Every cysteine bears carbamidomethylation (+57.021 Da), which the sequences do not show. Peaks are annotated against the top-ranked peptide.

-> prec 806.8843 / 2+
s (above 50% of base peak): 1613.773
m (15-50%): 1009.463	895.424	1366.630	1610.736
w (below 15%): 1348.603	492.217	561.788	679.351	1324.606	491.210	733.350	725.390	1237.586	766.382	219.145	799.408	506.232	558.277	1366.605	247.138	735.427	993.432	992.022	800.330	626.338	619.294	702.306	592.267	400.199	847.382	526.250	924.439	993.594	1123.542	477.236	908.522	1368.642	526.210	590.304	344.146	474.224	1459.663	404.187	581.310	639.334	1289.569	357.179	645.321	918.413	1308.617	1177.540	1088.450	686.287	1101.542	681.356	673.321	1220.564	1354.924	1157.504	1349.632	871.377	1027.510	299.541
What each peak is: y3+ 404.187, y5+ 679.351, y6+ 766.382, y7+ 895.424, y8+ 1009.463, y9++ 561.788, y10+ 1237.586, y10++ 619.294, y11+ 1366.630, y12++ 733.350, b4+ 491.210, b7+ 847.382, b11+ 1324.606, y10-NH3+ 1220.564, y11-H2O+ 1348.603, a2+ 219.145, internal VED 344.146, internal LNE 357.179
Candidates, best first:
* FVEDLNESFKDNR, 99%
Formula: C70H105N19O25
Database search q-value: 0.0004
Source protein: Protein disulfide-isomerase TMX3 (Tmx3, Q8BXZ1)
Location: 30-42
Organism: Mus musculus
Neutral mass: 1611.754 Da
Peptide ends: one end was not made by the enzyme
Order not fixed by the main ion series: F9-K10, N12-R13

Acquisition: In terms of species, the sample is from Mus musculus. Sample details: material: sperm from caudal epididymis; time: 8 weeks old; multiplexed genotypes: Tmem232 knockout and wild type. Digest: trypsin. Instrument used: timsTOF Pro. Where isotope peaks gave a fragment's charge, it was converted to its singly charged m/z.